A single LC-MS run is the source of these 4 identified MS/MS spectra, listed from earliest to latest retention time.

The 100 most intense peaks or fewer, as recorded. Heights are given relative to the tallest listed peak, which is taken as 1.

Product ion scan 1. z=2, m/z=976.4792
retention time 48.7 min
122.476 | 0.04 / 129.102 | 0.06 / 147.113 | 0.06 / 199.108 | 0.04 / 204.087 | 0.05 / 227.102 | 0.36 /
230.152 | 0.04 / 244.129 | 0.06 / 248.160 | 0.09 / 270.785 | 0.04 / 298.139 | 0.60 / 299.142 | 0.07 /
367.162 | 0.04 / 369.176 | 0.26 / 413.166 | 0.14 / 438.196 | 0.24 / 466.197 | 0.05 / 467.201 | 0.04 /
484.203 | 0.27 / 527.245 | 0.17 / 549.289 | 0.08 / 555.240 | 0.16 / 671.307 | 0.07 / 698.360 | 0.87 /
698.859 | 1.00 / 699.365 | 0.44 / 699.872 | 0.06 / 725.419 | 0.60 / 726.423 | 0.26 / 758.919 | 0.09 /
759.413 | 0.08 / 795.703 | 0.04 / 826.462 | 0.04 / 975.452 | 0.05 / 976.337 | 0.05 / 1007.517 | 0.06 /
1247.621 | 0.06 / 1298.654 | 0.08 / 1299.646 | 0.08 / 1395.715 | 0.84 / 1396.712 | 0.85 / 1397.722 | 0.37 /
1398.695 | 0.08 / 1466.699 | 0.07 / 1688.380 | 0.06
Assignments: 129.102 y1-H2O | 147.113 y1 | 199.108 internal TP | 227.102 internal PE | 230.152 y2-H2O | 248.160 y2 | 298.139 internal APE | 299.142 internal APE iso1 | 369.176 internal APEA | 413.166 b4 | 466.197 b5-H2O | 484.203 b5 | 527.245 a6 | 555.240 b6 | 698.360 y14++ | 698.859 y14++ iso1 | 699.365 y14++ iso2 | 699.872 y14++ iso3 | 725.419 y7 | 726.423 y7 iso1 | 826.462 y8 | 1298.654 y13 | 1395.715 y14 | 1396.712 y14 iso1 | 1397.722 y14 iso2
Putative peptide: DAPEAAPPSSSNTPPPSVTK with an M+2 precursor, probable

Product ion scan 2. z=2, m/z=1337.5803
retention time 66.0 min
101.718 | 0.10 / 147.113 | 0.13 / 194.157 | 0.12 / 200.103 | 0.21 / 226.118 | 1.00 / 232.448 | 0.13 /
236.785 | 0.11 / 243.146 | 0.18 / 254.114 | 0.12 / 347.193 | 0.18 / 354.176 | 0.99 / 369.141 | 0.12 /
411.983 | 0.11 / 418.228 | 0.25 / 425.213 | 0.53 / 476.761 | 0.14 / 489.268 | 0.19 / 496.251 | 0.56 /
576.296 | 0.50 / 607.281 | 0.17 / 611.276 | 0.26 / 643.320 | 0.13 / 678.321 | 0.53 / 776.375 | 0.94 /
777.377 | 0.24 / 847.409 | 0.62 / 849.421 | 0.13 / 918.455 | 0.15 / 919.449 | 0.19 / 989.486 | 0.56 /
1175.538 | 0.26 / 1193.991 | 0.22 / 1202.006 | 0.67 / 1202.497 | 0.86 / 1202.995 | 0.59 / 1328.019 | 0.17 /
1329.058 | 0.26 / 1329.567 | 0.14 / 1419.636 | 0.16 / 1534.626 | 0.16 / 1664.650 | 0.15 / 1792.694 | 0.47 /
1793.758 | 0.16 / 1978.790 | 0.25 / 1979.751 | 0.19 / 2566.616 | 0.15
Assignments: 147.113 y1 | 200.103 b2 | 226.118 internal PQ | 243.146 a3 | 254.114 b3-NH3 | 347.193 y3 | 354.176 internal PQQ | 418.228 y4 | 425.213 internal APQQ | 489.268 y5 | 496.251 b5 | 576.296 y6 | 607.281 b6-NH3 | 611.276 internal PQQAAD | 678.321 b7-NH3 | 776.375 y8 | 777.377 y8 iso1 | 847.409 y9 | 918.455 y10 | 989.486 y11 | 1175.538 y13 | 1202.006 y24++ | 1419.636 y15 | 1534.626 y16 | 1978.790 y20
Putative peptide: QAAPQQAADEEDDEADAAAAESAAAEK with an M+1 precursor, secure

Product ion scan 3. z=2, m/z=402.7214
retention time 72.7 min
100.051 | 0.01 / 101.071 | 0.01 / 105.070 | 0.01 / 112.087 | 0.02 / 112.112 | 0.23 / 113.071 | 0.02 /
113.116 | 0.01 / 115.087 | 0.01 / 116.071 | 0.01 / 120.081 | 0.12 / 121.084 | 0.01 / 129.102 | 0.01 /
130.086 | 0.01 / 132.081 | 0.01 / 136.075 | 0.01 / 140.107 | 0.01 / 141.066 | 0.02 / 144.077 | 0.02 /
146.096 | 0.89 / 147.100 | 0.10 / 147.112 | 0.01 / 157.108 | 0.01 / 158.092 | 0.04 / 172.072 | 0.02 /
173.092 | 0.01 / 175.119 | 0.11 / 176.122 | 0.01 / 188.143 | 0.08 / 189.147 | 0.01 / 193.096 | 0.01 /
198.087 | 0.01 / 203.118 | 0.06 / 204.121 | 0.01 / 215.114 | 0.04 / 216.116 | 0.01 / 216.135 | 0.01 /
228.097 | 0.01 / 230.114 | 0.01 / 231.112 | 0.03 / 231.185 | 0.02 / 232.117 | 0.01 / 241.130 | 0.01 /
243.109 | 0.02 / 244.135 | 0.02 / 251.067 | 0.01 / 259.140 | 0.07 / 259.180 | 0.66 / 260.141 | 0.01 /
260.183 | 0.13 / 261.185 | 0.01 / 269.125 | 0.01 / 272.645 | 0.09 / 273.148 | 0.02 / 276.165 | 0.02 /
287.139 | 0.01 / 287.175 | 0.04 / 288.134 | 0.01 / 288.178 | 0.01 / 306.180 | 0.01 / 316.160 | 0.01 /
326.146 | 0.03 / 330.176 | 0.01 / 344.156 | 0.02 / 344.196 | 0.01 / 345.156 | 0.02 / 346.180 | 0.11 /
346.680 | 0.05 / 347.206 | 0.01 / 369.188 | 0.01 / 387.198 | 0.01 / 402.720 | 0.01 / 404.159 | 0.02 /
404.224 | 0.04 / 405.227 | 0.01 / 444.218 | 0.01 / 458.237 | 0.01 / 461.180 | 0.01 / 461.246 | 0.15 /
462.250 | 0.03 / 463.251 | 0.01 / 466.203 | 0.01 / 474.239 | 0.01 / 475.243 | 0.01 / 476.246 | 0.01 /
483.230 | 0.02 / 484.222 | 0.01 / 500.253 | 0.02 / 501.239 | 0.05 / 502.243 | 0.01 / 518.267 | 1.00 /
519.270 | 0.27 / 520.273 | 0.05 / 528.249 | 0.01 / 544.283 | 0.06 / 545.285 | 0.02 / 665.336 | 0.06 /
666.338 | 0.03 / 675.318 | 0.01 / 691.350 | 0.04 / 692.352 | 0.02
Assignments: 112.087 imm(R-NH3) | 112.112 a1 | 113.116 a1 iso1 | 120.081 imm(F) | 121.084 imm(F) iso1 | 140.107 b1 | 157.108 y1-H2O | 158.092 y1-NH3 | 172.072 internal GGG | 173.092 internal AT | 175.119 y1 | 176.122 y1 iso1 | 230.114 internal GAT | 243.109 internal GGGA | 259.140 y2-NH3 | 259.180 a2 | 260.141 y2-NH3 iso1 | 260.183 a2 iso1 | 261.185 a2 iso2 | 276.165 y2 | 287.175 b2 | 288.178 b2 iso1 | 330.176 y3-NH3 | 344.196 b3 | 347.206 y3 | 387.198 y4-NH3 | 402.720 prec++ | 444.218 y5-NH3 | 458.237 b5 | 461.246 y5 | 462.250 y5 iso1 | 463.251 y5 iso2 | 500.253 y6-H2O | 501.239 y6-NH3 | 502.243 y6-NH3 iso1 | 518.267 y6 | 519.270 y6 iso1 | 520.273 y6 iso2 | 665.336 y7 | 666.338 y7 iso1
Putative peptide: [+26.0157]-LFGGGATR, probable

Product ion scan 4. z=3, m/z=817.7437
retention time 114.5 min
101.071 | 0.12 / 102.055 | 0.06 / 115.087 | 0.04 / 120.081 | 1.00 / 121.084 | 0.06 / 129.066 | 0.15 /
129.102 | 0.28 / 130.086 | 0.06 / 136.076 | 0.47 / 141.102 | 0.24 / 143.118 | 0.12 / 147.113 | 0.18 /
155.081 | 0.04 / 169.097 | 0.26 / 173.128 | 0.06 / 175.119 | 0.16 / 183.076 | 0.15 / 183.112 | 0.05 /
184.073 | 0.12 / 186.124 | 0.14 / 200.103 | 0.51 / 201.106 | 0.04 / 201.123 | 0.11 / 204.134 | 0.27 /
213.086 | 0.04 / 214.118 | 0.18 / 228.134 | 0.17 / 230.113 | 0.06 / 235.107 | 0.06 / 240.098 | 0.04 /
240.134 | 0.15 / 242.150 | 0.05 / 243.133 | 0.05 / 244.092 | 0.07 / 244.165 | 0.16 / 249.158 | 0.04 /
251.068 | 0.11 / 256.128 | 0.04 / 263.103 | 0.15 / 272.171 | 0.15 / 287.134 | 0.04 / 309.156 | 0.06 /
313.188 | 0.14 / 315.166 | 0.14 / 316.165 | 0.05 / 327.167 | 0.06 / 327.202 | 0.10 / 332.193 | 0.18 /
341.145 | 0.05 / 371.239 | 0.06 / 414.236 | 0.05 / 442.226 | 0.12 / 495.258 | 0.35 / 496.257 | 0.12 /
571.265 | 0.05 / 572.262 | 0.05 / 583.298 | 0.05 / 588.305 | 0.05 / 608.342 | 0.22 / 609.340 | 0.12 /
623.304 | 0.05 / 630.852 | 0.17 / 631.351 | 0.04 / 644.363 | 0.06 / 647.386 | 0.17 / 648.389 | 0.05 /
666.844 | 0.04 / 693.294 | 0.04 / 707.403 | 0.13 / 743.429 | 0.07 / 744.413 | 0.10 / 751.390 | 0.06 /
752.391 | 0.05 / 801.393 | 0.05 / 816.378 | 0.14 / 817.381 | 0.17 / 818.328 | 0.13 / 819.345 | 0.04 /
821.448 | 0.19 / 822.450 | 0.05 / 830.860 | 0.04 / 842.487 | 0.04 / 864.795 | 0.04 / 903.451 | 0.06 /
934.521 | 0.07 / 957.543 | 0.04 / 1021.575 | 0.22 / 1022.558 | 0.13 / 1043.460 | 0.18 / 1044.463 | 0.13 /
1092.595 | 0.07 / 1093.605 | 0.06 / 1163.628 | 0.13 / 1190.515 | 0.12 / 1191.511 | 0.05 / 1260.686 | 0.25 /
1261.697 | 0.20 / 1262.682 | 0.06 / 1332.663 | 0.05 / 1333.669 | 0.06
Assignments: 101.071 imm(Q) | 102.055 imm(E) | 120.081 imm(F) | 121.084 imm(F) iso1 | 129.066 internal GA | 129.102 y1-H2O | 130.086 y1-NH3 | 136.076 imm(Y) | 141.102 internal PA-CO | 147.113 y1 | 169.097 internal PA | 173.128 internal SL-CO | 183.076 b2-NH3 | 183.112 internal SL-H2O | 186.124 y2-H2O | 200.103 b2 | 201.106 b2 iso1 | 201.123 internal SL | 204.134 y2 | 214.118 internal NV | 228.134 internal LN | 230.113 internal TQ | 235.107 internal DF-CO | 240.134 internal PAA | 242.150 internal QI | 243.133 internal IE | 244.092 internal GAD | 263.103 internal DF | 287.134 internal TQG | 313.188 b3 | 315.166 y3-NH3 | 316.165 internal FPA | 327.167 internal PAAS | 327.202 internal LNV | 332.193 y3 | 414.236 a4 | 442.226 b4 | 495.258 y4 | 496.257 y4 iso1 | 571.265 b5 | 608.342 y5 | 609.340 y5 iso1 | 630.852 y12++ | 631.351 y12++ iso1 | 707.403 y6 | 821.448 y7 | 822.450 y7 iso1 | 934.521 y8 | 1021.575 y9 | 1043.460 b10 | 1044.463 b10 iso1 | 1092.595 y10 | 1093.605 y10 iso1 | 1163.628 y11 | 1190.515 b11 | 1191.511 b11 iso1 | 1260.686 y12 | 1261.697 y12 iso1
Putative peptide: AQIEETQGADFPAASLNVIYQGK with an M+1 precursor, secure

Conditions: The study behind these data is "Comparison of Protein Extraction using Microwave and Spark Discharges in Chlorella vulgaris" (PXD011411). The sample was obtained from Chlorella vulgaris. Conditions of this sample: material: whole cells; treatment: spark discharge; extract: pellet; time: directly processed. Cleavage enzyme: trypsin. Acquisition: HCD on Q Exactive.